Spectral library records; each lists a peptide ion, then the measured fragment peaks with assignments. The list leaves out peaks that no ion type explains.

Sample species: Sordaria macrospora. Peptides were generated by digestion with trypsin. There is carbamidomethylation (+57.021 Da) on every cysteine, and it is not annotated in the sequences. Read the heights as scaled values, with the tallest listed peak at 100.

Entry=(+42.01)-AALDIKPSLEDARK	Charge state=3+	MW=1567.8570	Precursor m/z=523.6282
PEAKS
114.053|7 (b1);129.102|78 (y1-H2O);147.112|1 (y1);157.097|1 (a2);157.134|20 (internal AL-CO);185.092|21 (b2);
185.128|7 (internal AL);201.124|9 (internal SL);229.118|5 (internal LD);242.186|6 (internal IK);270.182|3 (a3);298.177|4 (b3);
300.155|17 (internal ALD);357.216|1 (internal DIK);374.251|21 (y3);426.268|1 (internal IKPS);489.278|8 (y4);513.787|1 (y9-NH3²⁺);
618.318|9 (y5);636.352|5 (y11²⁺);731.408|1 (y6);818.438|2 (y7);897.473|2 (y8-H2O);915.490|100 (y8);
1455.800|2 (y13)
//
How sure: high, 99%